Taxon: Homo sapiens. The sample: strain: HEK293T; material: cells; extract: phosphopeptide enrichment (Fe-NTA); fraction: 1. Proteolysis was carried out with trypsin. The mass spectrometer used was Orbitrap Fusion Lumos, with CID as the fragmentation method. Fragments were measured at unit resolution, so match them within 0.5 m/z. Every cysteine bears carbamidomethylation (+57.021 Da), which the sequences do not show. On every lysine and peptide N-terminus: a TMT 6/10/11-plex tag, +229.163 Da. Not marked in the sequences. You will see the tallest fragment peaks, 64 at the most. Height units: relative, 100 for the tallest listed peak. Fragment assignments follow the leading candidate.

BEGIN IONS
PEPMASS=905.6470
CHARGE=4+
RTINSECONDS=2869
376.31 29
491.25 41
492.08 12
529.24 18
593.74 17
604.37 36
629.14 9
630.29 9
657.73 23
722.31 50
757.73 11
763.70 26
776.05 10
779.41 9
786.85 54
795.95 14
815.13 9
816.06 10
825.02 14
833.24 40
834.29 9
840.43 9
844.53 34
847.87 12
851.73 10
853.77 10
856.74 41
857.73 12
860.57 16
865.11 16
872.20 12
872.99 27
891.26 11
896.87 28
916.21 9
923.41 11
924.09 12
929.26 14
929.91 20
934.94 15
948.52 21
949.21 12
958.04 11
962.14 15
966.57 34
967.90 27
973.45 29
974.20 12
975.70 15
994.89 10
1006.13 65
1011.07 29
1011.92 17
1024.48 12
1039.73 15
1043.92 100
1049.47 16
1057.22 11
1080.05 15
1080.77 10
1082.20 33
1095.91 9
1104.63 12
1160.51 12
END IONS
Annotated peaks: 376.31 is y1 +K, 491.25 is y2 +D, 604.37 is y3 +L, 833.24 is y6 +GGD, 1049.47 is y8 +SE, 1024.48 is y14^2, 629.14 is b3 +M[+15.9949]HD, 529.24 is b7^2, 593.74 is b8^2 +E, 722.31 is b10^2 +QE, 844.53 is b12^2 +ED, 966.57 is b14^2 +DE, 1006.13 is b22^3, 1043.92 is b23^3 +L, 860.57 is y12-H3PO4^2, 1104.63 is y16-H3PO4^2, 786.85 is b11^2 or b16-H3PO4^3, 1082.20 is b24^3 or y24^3, 492.08 is y2+i, 834.29 is y6+i
Best match: M[+15.9949]HDGELEEQEEDDEKS[+79.9663]DSEGGDLDK
Reliability: 80%
Next best: M[+15.9949]HDGELEEQEEDDEKSDS[+79.9663]EGGDLDK - 20%
The doubt is over which residue is modified.
From protein: Midasin (MDN1, Q9NU22); Position in protein: 4737-4761; Organism: Homo sapiens